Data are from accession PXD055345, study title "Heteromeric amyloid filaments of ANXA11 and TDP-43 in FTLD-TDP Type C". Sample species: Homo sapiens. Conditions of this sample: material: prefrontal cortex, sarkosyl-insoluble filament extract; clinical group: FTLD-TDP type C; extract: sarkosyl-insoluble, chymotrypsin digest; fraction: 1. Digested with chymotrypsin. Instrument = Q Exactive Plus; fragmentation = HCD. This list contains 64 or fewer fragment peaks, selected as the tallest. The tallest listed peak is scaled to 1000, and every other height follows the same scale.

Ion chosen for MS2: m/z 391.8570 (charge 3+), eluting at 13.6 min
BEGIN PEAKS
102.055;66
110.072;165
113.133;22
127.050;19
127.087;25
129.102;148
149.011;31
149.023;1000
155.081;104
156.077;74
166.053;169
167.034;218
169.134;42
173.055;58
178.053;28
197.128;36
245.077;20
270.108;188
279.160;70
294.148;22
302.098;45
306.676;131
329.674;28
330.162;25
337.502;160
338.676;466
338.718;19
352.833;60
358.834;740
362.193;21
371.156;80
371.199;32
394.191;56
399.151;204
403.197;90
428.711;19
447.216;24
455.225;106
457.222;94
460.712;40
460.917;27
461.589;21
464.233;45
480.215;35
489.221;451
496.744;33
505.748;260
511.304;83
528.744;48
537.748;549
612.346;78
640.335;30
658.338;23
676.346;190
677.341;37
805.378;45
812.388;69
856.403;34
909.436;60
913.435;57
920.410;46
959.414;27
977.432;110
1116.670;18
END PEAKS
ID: VPGDEPREKM(+15.99)
Est. probability: 99%
Chemical formula: C48H80N14O18S
Calculated mass: 1172.5496 Da
Error: -0.3 ppm
Intensity explained: 59%
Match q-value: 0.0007
Observed mass: 1172.549 Da
Termini: one end was not made by the enzyme
Assignments: 102.055 [imm E], 166.053 [y1], 169.134 [a2], 197.128 [b2], 270.108 [int. PGD], 294.148 [y2], 302.098 [int. GDE], 306.676 [y5-CH4SO²⁺], 329.674 [y5-H2O²⁺], 330.162 [y5-NH3²⁺], 338.676 [y5²⁺], 358.834 [y9³⁺], 371.199 [y6-CH4SO²⁺], 394.191 [y6-H2O²⁺], 399.151 [int. PGDE], 403.197 [y6²⁺], 428.711 [y7-CH4SO²⁺], 457.222 [y8-CH4SO²⁺], 460.712 [y7²⁺], 489.221 [y8²⁺], 505.748 [y9-CH4SO²⁺], 528.744 [y9-H2O²⁺], 537.748 [y9²⁺], 612.346 [y5-CH4SO], 658.338 [y5-H2O], 676.346 [y5], 913.435 [y8-CH4SO], 920.410 [y7], 977.432 [y8]